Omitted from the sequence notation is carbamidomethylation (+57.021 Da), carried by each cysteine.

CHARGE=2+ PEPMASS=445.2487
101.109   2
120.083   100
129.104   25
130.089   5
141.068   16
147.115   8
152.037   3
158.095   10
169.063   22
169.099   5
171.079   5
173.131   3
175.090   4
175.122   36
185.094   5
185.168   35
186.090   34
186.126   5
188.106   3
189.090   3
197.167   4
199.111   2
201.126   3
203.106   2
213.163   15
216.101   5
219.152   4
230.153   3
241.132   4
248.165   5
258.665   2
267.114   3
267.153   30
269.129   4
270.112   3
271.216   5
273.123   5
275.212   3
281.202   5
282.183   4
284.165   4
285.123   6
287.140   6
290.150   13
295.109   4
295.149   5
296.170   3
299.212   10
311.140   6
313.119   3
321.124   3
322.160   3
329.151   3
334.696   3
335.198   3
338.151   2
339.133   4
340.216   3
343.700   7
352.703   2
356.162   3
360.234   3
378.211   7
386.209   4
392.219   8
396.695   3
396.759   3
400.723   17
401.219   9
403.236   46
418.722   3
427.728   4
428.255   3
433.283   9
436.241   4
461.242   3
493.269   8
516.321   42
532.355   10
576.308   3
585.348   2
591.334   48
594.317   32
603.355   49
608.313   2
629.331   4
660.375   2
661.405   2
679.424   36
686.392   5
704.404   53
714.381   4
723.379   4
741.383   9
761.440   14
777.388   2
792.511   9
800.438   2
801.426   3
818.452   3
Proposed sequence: ANTSILDR
Conf.: 99%
Could also be: none in contention
PTMs: none | Theoretical neutral mass: 888.4665 Da | Precursor mass error: +18.4 ppm | Share of listed intensity explained: 38% | Bond coverage: 7 of 7 | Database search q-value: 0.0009 | Species: Brochothrix thermosphacta | Neutral mass: 888.483 Da | Residues whose order the peaks leave open: none
What each peak is:
- 704.40: y(6)
- 603.36: y(5)
- 403.24: y(3)
- 516.32: y(4)
- 175.12: y(1)
- 186.09: b(2)
- 169.06: b(2)-NH3
- 400.72: y(7)-H2O++
- 290.15: y(2)
- 158.10: a(2)
- 401.22: y(7)-NH3++
- 343.70: y(6)-H2O++
- 287.14: b(3)
- 686.39: y(6)-H2O
- 273.12: y(2)-NH3
- 436.24: precursor-H2O++
- 269.13: b(3)-H2O
- 386.21: y(3)-NH3
- 801.43: y(7)-NH3
- 818.45: y(7)
- 356.16: b(4)-H2O
- 270.11: b(3)-NH3
- 258.67: y(4)++
- 585.35: y(5)-H2O
- 352.70: y(6)++
- 800.44: y(7)-H2O

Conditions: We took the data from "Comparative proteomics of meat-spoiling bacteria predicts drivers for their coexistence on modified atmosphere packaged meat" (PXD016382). Protein cleavage by trypsin. Instrument = Q Exactive HF-X; fragmentation = HCD.